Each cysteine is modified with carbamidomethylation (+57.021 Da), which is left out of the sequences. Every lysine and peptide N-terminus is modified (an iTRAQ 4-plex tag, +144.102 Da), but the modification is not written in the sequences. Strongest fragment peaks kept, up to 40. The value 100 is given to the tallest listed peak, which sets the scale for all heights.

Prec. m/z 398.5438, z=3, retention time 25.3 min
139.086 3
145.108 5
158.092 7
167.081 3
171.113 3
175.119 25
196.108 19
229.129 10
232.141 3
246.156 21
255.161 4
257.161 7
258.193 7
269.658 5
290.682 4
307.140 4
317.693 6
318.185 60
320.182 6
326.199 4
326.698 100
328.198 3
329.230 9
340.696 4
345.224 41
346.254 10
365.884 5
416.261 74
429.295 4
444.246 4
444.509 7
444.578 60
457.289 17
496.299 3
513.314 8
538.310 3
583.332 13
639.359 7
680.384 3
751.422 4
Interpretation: LAQGS[+79.9663]PAVAR - 99%
PTMs: phosphorylation on S5 | Elemental formula: C45[13C]3H85N15[15N]O17P | Monoisotopic mass: 1192.6087 Da | Precursor mass error: +0.7 ppm | Matched intensity: 48% | Backbone bonds with an ion: 8 of 9 | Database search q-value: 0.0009 | Protein: SH3 and PX domain-containing protein 2A (SH3PXD2A, Q5TCZ1)
What each peak is:
416.261 → y4
345.224 → y3
175.119 → y1
246.156 → y2
457.289 → b3
583.332 → b5-H3PO4
229.129 → y2-NH3
329.230 → b2
513.314 → y5
639.359 → y7-H3PO4
258.193 → b1
257.161 → y5++
158.092 → y1-NH3
320.182 → y7-H3PO4++
365.884 → parent-H3PO4+++
145.108 → intact tag
751.422 → b7-H3PO4
429.295 → a3
496.299 → b4-H2O
680.384 → b6-H3PO4
171.113 → internal AV
328.198 → y3-NH3

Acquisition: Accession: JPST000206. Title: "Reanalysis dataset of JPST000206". Origin (species): Homo sapiens. Sample details: strain: HCT116; material: cells; extract: IMAC phosphopeptide enrichment; itraq mix: metastatic clone (116, 117) and non-metastatic parent clone (114, 115). Proteins were cut into peptides with trypsin. Instrument of acquisition: LTQ Orbitrap Velos.